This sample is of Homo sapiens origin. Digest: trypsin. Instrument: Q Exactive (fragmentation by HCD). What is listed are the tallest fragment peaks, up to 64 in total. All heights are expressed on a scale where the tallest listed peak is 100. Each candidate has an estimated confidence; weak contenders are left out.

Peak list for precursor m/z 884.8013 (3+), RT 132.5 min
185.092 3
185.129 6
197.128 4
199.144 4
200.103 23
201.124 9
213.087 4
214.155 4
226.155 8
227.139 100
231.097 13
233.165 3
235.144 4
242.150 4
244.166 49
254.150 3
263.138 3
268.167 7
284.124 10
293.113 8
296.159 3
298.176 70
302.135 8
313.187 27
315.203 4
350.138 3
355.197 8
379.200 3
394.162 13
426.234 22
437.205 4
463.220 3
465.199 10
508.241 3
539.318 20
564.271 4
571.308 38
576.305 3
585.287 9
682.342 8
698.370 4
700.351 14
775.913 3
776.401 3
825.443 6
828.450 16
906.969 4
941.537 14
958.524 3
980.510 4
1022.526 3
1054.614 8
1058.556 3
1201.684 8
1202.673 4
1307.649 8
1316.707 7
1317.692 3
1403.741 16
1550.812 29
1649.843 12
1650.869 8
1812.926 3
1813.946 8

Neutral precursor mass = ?
The neutral mass is 2651.382 Da, from (m/z − 1.00728) × 3.

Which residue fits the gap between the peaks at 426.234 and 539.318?
The observed gap, 113.084, agrees with the residue mass of leucine or isoleucine (L/I), 113.084.

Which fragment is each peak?
244.166 is y(2) +PK | 571.308 is y(5) +PTE | 700.351 is y(6) +E | 828.450 is y(7) +K | 941.537 is y(8) +L | 1054.614 is y(9) +L | 1201.684 is y(10) +F | 1316.707 is y(11) +D | 1403.741 is y(12) +S | 1550.812 is y(13) +F | 775.913 is y(13)^2+ | 825.443 is y(14)^2+ +V | 906.969 is y(15)^2+ +Y | 227.139 is b(2) +(ac)-AI | 298.176 is b(3) +A | 426.234 is b(4) +Q | 539.318 is b(5) +L | 226.155 is y(2)-H2O | 355.197 is y(3)-H2O | 682.342 is y(6)-H2O | 199.144 is a(2) | 185.129 is internal-IA | 200.103 is internal-AQ | 213.087 is internal-TE-H2O | 214.155 is internal-QL-CO | 231.097 is internal-TE | 235.144 is internal-YV-CO | 242.150 is internal-QL | 263.138 is internal-YV | 284.124 is internal-ATE-H2O | 293.113 is internal-EY | 302.135 is internal-ATE | 313.187 is internal-IAQ | 350.138 is internal-FSD | 394.162 is internal-TEY | 463.220 is internal-SDFL | 465.199 is internal-ATEY

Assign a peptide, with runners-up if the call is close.
#1 (ac)-AIAQLATEYVFSDFLLKEPTEPK (confidence 99%)

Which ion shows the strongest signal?
m/z 227.139 is assigned as b(2), that is, the first 2 residues (AI), charge 1+.

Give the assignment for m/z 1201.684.
The identity of the m/z 1201.684 peak is y(10): the last 10 residues (FLLKEPTEPK), charge 1+.

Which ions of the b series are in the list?
b2, b3, b4 and b5.